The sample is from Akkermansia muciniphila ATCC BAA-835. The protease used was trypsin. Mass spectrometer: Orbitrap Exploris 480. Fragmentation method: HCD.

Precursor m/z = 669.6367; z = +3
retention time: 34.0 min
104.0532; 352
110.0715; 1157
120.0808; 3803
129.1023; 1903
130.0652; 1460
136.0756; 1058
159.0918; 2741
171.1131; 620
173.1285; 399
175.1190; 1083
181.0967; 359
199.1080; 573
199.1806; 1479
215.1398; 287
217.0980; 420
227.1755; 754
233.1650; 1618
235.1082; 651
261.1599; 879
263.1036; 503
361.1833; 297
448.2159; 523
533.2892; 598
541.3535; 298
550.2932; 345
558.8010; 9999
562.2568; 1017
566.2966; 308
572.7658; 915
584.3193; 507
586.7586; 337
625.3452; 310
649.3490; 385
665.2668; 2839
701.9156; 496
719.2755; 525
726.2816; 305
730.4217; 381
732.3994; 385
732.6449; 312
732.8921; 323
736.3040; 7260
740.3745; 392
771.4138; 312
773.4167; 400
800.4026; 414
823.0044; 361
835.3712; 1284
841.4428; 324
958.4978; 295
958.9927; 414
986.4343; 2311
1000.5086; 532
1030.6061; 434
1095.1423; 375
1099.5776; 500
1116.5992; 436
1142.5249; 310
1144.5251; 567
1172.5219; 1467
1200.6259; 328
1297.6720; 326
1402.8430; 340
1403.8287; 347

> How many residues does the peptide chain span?
Length: 17 residues.

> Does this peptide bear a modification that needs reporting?
No, nothing to report.

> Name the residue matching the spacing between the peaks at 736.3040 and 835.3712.
It works out to 99.0672, which fits valine (V) (residue mass 99.0684).

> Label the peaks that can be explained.
175.1190,y1 +R
361.1833,y3 +GE
181.0967,y3²⁺
448.2159,y4 +S
562.2568,y5 +N
665.2668,y6 +C
736.3040,y7 +A
835.3712,y8 +V
261.1599,b2 +FL
625.3452,b5 +LNH
740.3745,b6 +D
986.4343,b8 +MD
1172.5219,b9 +W
586.7586,b9²⁺
719.2755,y7-NH3
233.1650,a2
1144.5251,a9
171.1131,internal VA
199.1806,internal LL-CO
227.1755,internal LL
104.0532,Imm-M
110.0715,Imm-H
120.0808,Imm-F
159.0918,Imm-W

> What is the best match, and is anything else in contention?
FLLNHDMDWVACNSGER - 99%

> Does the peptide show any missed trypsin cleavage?
The peptide contains none.

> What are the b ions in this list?
b2, b5, b6, b8 and b9.